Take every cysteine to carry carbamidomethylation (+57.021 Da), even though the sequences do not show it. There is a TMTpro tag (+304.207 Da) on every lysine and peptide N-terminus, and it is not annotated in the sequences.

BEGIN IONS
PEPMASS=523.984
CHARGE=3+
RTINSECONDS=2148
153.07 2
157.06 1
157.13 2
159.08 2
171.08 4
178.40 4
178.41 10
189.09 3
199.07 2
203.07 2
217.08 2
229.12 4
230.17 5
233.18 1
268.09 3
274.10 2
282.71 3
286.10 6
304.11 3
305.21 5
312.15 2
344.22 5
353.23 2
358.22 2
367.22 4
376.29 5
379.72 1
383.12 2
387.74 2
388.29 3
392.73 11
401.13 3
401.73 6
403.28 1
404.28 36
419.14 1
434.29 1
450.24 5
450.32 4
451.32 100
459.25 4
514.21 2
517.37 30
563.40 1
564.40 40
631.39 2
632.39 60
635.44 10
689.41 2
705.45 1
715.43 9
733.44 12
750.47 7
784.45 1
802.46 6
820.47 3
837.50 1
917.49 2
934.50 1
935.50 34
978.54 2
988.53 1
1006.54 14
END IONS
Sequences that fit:
1. VLDTSDALK 99%
Molecular formula: C57[13C]14H122N12[15N]4O22
Calculated monoisotopic mass: 1568.9271 Da
Explained intensity: 82%
Bonds covered: 8 of 8
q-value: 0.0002
Observed mass: 1568.930 Da
Explained peaks: {"int(TS-H2O)": 171.08, "int(TS)": 189.09, "int(DT-H2O)": 199.07, "int(SD)": 203.07, "int(DT)": 217.08, "int(LD)": 229.12, "int(SDA)": 274.10, "y2^2": 282.71, "int(DTS-H2O)": 286.10, "int(DTS)": 304.11, "cleaved tag": 305.21, "y4-NH3^2": 367.22, "a1": 376.29, "b1": 404.28, "int(DTSD)": 419.14, "y1-NH3": 434.29, "y1": 451.32, "b2": 517.37, "y2": 564.40, "b3": 632.39, "y3": 635.44, "a4": 705.45, "b4-H2O": 715.43, "b4": 733.44, "y4": 750.47, "b5-H2O": 802.46, "b5": 820.47, "y5": 837.50, "b6-H2O": 917.49, "b6": 935.50, "a7": 978.54, "b7-H2O": 988.53, "b7": 1006.54}

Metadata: Derived from Homo sapiens. The digestion used trypsin. Instrument used: Orbitrap Fusion Lumos. Fragmentation used: HCD.